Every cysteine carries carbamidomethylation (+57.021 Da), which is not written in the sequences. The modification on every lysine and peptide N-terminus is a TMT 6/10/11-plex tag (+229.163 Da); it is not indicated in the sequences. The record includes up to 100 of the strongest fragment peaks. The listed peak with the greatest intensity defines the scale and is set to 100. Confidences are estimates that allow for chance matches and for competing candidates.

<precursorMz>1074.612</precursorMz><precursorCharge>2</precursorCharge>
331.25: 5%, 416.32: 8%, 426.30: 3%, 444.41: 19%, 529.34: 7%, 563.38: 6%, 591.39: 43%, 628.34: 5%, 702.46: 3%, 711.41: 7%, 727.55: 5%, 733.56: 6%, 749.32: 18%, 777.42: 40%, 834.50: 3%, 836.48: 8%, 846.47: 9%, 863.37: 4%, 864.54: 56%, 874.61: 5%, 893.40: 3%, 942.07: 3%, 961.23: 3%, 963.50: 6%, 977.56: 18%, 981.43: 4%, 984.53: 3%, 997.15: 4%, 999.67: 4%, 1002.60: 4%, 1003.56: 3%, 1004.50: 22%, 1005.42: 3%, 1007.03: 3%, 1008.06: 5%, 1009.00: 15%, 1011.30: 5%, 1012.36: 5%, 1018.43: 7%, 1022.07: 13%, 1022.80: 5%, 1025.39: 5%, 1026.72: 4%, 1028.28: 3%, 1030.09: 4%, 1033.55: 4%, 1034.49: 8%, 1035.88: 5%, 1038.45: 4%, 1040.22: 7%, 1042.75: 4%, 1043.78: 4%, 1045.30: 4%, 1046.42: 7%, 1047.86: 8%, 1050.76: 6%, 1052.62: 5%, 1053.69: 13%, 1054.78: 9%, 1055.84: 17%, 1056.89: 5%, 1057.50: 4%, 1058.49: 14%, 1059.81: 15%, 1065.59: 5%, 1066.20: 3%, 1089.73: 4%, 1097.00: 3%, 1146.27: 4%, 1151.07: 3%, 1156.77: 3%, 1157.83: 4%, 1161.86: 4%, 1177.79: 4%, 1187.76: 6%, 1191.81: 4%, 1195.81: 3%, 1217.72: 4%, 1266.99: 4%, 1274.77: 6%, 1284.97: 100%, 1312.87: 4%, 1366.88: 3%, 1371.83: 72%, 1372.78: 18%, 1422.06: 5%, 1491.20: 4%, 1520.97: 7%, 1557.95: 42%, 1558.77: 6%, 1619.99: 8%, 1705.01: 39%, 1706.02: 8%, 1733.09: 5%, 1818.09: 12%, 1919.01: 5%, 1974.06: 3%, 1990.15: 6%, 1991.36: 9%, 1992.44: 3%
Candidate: TIFWSPQGQFVVLAGLR
Match probability: 0.99
Modified residues: only the fixed ones | Elemental formula: C100[13C]4H159N24[15N]O24 | Theoretical neutral mass: 2147.2094 Da | Intensity explained: 58% | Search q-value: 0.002 | Protein: Eukaryotic translation initiation factor 3 subunit B (EIF3B, P55884) | Species: Homo sapiens | Observed mass: 2147.209 Da | Order not shown by the fragments: A14-L16
Fragment matches: 331.25 [b1], 416.32 [y4], 426.30 [b2-H2O], 444.41 [b2], 529.34 [y5], 563.38 [a3], 591.39 [b3], 727.55 [y7], 777.42 [b4], 836.48 [a5], 846.47 [b5-H2O], 864.54 [b5], 874.61 [y8], 1002.60 [y9], 1042.75 [y10-NH3], 1059.81 [y10], 1089.73 [b7], 1187.76 [y11], 1274.77 [b9], 1284.97 [y12], 1371.83 [y13], 1372.78 [y13 iso1], 1520.97 [b11], 1557.95 [y14], 1558.77 [y14 iso1], 1619.99 [b12], 1705.01 [y15], 1706.02 [y15 iso1], 1733.09 [b13], 1818.09 [y16], 1974.06 [b16]

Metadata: The sample was sourced from Homo sapiens. Sample details: material: cells; health: high grade serous ovarian cancer; extract: acetyl-lysine peptide enrichment (acetylome); multiplexed conditions: cell line pairs (platinum-sensitive and resistant), carboplatin 8 h, 24 h or vehicle, plus bridge channel. Protease: trypsin. The fragmentation method was CID, and the measurements were made on Orbitrap Fusion. Fragment m/z values are accurate only to about 0.5.